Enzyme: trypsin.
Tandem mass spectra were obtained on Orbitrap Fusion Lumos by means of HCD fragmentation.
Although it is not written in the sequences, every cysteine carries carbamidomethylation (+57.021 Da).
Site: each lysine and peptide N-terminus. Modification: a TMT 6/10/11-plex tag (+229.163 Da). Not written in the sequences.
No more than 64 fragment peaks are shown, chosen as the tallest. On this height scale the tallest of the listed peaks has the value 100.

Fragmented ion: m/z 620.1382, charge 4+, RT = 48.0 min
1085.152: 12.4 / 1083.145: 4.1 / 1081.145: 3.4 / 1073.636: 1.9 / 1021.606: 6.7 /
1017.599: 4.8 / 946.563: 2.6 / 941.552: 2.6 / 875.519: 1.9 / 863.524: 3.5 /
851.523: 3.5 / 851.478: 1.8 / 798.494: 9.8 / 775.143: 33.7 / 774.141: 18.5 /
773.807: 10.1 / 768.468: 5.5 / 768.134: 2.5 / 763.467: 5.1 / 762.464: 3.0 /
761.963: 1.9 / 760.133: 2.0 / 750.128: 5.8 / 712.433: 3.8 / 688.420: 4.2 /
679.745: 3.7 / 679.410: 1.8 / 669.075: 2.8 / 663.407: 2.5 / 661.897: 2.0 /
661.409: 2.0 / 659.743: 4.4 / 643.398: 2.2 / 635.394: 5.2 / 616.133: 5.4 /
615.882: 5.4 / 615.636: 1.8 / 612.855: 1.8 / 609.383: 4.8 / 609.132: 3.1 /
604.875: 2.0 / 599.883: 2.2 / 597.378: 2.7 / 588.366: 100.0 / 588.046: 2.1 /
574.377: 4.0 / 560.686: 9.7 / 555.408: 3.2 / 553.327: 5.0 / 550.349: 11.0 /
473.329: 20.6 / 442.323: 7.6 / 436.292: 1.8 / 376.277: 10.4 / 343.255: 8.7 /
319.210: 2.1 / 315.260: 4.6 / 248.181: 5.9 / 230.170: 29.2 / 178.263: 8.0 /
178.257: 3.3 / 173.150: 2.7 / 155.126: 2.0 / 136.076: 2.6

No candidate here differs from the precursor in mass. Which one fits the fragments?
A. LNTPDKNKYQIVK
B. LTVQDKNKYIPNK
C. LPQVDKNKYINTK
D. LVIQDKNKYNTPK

D, peptide LVIQDKNKYNTPK.

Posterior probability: 99%
Peak identities: imm(Y) 136.08, cleaved tag 230.17, a1 315.26, b1 343.26, y1 376.28, b2 442.32, y2 473.33, b3 555.41, y8+++ 560.69, y3 574.38, b9+++ 597.38, y6++ 604.88, precursor-H2O++++ 615.64, precursor-NH3++++ 615.88, precursor-NH3++++ isotope 616.13, y7++ 661.90, b11+++ 669.08, y11+++ 679.41, y11+++ isotope 679.75, y4 688.42, y12+++ 712.43, b5 798.49, y5 851.48